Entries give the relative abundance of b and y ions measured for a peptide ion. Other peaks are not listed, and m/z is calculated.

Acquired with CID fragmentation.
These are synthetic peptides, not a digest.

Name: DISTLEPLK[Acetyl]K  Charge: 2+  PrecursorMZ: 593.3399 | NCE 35
-----
    229.118/19% "b2"
    316.150/8% "b3"
    317.218/7% "y2"
    385.245/1% "y6^2"
    417.198/8% "b4"
    430.302/2% "y3"
    479.284/58% "y8^2"
    527.355/96% "y4"
    530.282/40% "b5"
    535.826/2% "y9^2"
    656.398/100% "y5"
    659.325/62% "b6"
    756.377/1% "b7"
    769.482/33% "y6"
    869.461/4% "b8"
    870.529/22% "y7"
    957.562/78% "y8"
    1039.567/58% "b9"
-----

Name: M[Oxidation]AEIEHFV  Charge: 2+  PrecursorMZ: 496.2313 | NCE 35
-----
    219.080/61% "b2"
    265.155/22% "y2"
    266.132/4% "y4^2"
    348.122/61% "b3"
    364.158/18% "b6^2"
    387.195/3% "y6^2"
    402.214/31% "y3"
    422.714/1% "y7^2"
    437.692/93% "b7^2"
    461.206/26% "b4"
    531.256/62% "y4"
    590.249/10% "b5"
    644.340/100% "y5"
    727.308/36% "b6"
    773.383/90% "y6"
    844.420/13% "y7"
    874.376/9% "b7"
-----

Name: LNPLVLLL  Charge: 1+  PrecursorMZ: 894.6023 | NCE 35
-----
    325.187/2% "b3"
    438.271/2% "b4"
    537.340/19% "b5"
    650.424/50% "b6"
    667.475/22% "y6"
    763.508/100% "b7"
    781.518/5% "y7"
-----

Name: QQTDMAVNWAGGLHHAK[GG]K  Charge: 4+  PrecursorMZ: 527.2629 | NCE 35
-----
    199.787/2% "y4^3"
    245.473/3% "y5^3"
    257.124/2% "b2"
    283.168/2% "y6^3"
    299.177/2% "y4^2"
    321.182/1% "y8^3"
    344.861/2% "y9^3"
    358.172/7% "b3"
    367.706/3% "y5^2"
    389.251/2% "y2"
    406.888/16% "y10^3"
    424.248/7% "y6^2"
    452.759/19% "y7^2"
    460.288/5% "y3"
    473.199/8% "b4"
    477.925/34% "y12^3"
    481.270/100% "y8^2"
    501.604/20% "y13^3"
    516.789/98% "y9^2"
    545.284/15% "y14^3"
    549.588/6% "b15^3"
    583.626/13% "y15^3"
    597.347/9% "y4"
    604.240/21% "b5"
    609.828/62% "y10^2"
    617.309/26% "y16^3"
    653.980/7% "b17^3"
    659.995/7% "y17^3"
    666.850/83% "y11^2"
    675.277/43% "b6"
    716.384/12% "y12^2"
    734.406/2% "y5"
    751.902/7% "y13^2"
    755.349/2% "b14^2"
    774.345/10% "b7"
    817.423/3% "y14^2"
    847.490/1% "y6"
    859.397/2% "b16^2"
    874.936/1% "y15^2"
    888.388/13% "b8"
    961.533/1% "y8"
-----

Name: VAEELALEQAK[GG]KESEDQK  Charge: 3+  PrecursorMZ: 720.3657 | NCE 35
-----
    275.171/15% "y2"
    300.155/5% "b3"
    368.161/1% "y6^2"
    390.198/5% "y3"
    429.198/7% "b4"
    432.209/7% "y7^2"
    519.241/4% "y4"
    542.282/9% "b5"
    553.278/11% "y8^2"
    588.796/15% "y9^2"
    606.273/13% "y5"
    613.319/13% "b6"
    648.843/3% "b11^2"
    652.826/24% "y10^2"
    726.403/3% "b7"
    735.316/6% "y6"
    773.889/49% "y12^2"
    777.412/12% "b13^2"
    809.408/88% "y13^2"
    820.928/4% "b14^2"
    855.446/6% "b8"
    863.411/3% "y7"
    865.950/45% "y14^2"
    885.449/5% "b15^2"
    930.471/42% "y15^2"
    942.963/34% "b16^2"
    983.504/3% "b9"
    994.992/100% "y16^2"
    1006.992/8% "b17^2"
    1030.511/67% "y17^2"
    1054.542/4% "b10"
    1105.548/1% "y8"
    1296.679/4% "b11"
-----

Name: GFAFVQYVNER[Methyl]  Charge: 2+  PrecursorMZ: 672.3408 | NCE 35
-----
    205.097/1% "b2"
    276.134/7% "b3"
    318.177/4% "y2"
    411.709/2% "y6^2"
    423.203/6% "b4"
    432.220/13% "y3"
    461.243/2% "y7^2"
    522.271/16% "b5"
    531.289/15% "y4"
    534.777/6% "y8^2"
    570.296/8% "y9^2"
    643.830/100% "y10^2"
    650.330/60% "b6"
    694.352/23% "y5"
    813.393/9% "b7"
    822.410/29% "y6"
    912.461/9% "b8"
    921.479/18% "y7"
    1026.504/5% "b9"
    1068.547/5% "y8"
    1139.584/1% "y9"
    1155.547/6% "b10"
-----

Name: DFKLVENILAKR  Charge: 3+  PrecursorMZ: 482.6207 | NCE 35
-----
    175.119/14% "y1"
    244.171/14% "y4^2"
    252.644/5% "b4^2"
    263.103/5% "b2"
    303.214/5% "y2"
    357.735/22% "y6^2"
    374.251/38% "y3"
    391.198/5% "b3"
    422.256/14% "y7^2"
    423.721/8% "b7^2"
    471.790/24% "y8^2"
    487.335/19% "y4"
    504.282/8% "b4"
    528.332/100% "y9^2"
    592.380/70% "y10^2"
    600.419/8% "y5"
    603.350/19% "b5"
    665.914/3% "y11^2"
    714.462/8% "y6"
    732.393/8% "b6"
    846.436/14% "b7"
    959.520/8% "b8"
-----

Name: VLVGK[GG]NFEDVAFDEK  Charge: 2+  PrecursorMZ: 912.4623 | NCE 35
-----
    276.155/8% "y2"
    312.228/2% "b3"
    369.250/1% "b4"
    391.182/16% "y3"
    538.251/25% "y4"
    609.288/50% "y5"
    611.388/17% "b5"
    643.841/2% "b11^2"
    708.356/34% "y6"
    725.430/7% "b6"
    728.341/9% "y11^2"
    756.852/45% "y12^2"
    774.888/1% "b13^2"
    806.386/100% "y13^2"
    823.383/25% "y7"
    839.410/2% "b14^2"
    862.928/11% "y14^2"
    872.499/14% "b7"
    952.426/23% "y8"
    1001.541/10% "b8"
    1099.494/30% "y9"
    1116.568/17% "b9"
    1213.537/60% "y10"
    1215.637/24% "b10"
    1286.674/16% "b11"
    1433.742/14% "b12"
    1455.675/6% "y11"
    1512.697/23% "y12"
    1548.769/18% "b13"
    1611.765/6% "y13"
    1677.812/4% "b14"
-----

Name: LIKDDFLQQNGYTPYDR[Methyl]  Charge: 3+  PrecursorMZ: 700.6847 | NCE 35
-----
    227.175/2% "b2"
    282.642/9% "y4^2"
    304.162/3% "y2"
    333.166/8% "y5^2"
    355.270/1% "b3"
    414.698/3% "y6^2"
    423.242/2% "b7^2"
    467.225/5% "y3"
    470.297/2% "b4"
    487.271/10% "b8^2"
    500.230/3% "y8^2"
    551.301/12% "b9^2"
    564.278/100% "y4"
    585.324/10% "b5"
    608.322/19% "b10^2"
    628.289/27% "y10^2"
    636.833/17% "b11^2"
    665.325/78% "y5"
    684.831/8% "y11^2"
    718.364/14% "b12^2"
    732.393/12% "b6"
    758.365/4% "y12^2"
    768.888/38% "b13^2"
    815.878/3% "y13^2"
    817.415/3% "b14^2"
    828.389/23% "y6"
    845.477/18% "b7"
    873.392/7% "y14^2"
    885.410/27% "y7"
    898.946/1% "b15^2"
    937.439/28% "y15^2"
    956.460/5% "b16^2"
    973.535/17% "b8"
    999.453/15% "y8"
    1101.594/4% "b9"
    1127.512/6% "y9"
    1215.637/2% "b10"
    1255.570/1% "y10"
    1272.658/2% "b11"
    1435.722/2% "b12"
    1536.769/1% "b13"
-----

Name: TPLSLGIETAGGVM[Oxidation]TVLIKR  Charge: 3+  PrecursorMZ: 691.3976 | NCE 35
-----
    303.214/2% "y2"
    312.192/5% "b3"
    399.224/4% "b4"
    416.298/3% "y3"
    438.770/2% "y7^2"
    488.305/1% "y8^2"
    512.308/5% "b5"
    516.815/3% "y9^2"
    529.382/7% "y4"
    545.326/7% "y10^2"
    569.329/2% "b6"
    580.845/24% "y11^2"
    628.450/4% "y5"
    631.368/12% "y12^2"
    682.413/1% "b7"
    695.890/3% "y13^2"
    729.498/5% "y6"
    752.432/16% "y14^2"
    780.943/100% "y15^2"
    811.456/3% "b8"
    837.485/38% "y16^2"
    876.534/7% "y7"
    881.001/74% "y17^2"
    912.504/1% "b9"
    937.543/39% "y18^2"
    983.541/1% "b10"
    986.069/3% "y19^2"
    1032.623/2% "y9"
    1089.645/4% "y10"
    1097.584/2% "b12"
    1160.682/1% "y11"
    1196.652/1% "b13"
-----

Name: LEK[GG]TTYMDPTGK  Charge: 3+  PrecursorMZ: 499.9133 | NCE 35
-----
    201.621/4% "y4^2"
    204.134/3% "y2"
    243.134/17% "b2"
    259.134/4% "y5^2"
    293.663/2% "b4^2"
    305.182/2% "y3"
    324.655/22% "y6^2"
    344.187/14% "b5^2"
    402.235/63% "y4"
    406.186/33% "y7^2"
    425.719/44% "b6^2"
    456.710/14% "y8^2"
    485.272/19% "b3"
    491.239/33% "b7^2"
    507.234/1% "y9^2"
    517.262/66% "y5"
    548.753/45% "b8^2"
    586.320/10% "b4"
    628.303/51% "y10^2"
    647.803/3% "b10^2"
    648.302/100% "y6"
    676.314/3% "b11^2"
    687.367/19% "b5"
    692.824/21% "y11^2"
    811.365/22% "y7"
    850.430/20% "b6"
    912.413/1% "y8"
    981.471/2% "b7"
-----

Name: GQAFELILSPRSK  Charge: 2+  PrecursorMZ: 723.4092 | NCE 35
-----
    257.124/4% "b3"
    344.211/3% "y6^2"
    390.246/6% "y3"
    404.193/3% "b4"
    457.295/3% "y8^2"
    487.299/69% "y4"
    521.816/3% "y9^2"
    533.235/5% "b5"
    574.331/100% "y5"
    595.351/16% "y10^2"
    630.869/18% "y11^2"
    646.320/14% "b6"
    650.356/6% "b12^2"
    687.415/80% "y6"
    694.898/38% "y12^2"
    759.404/18% "b7"
    800.499/51% "y7"
    872.488/20% "b8"
    913.583/36% "y8"
    959.520/15% "b9"
    1042.625/21% "y9"
    1189.694/8% "y10"
    1212.674/3% "b11"
    1260.731/7% "y11"
    1299.706/4% "b12"
-----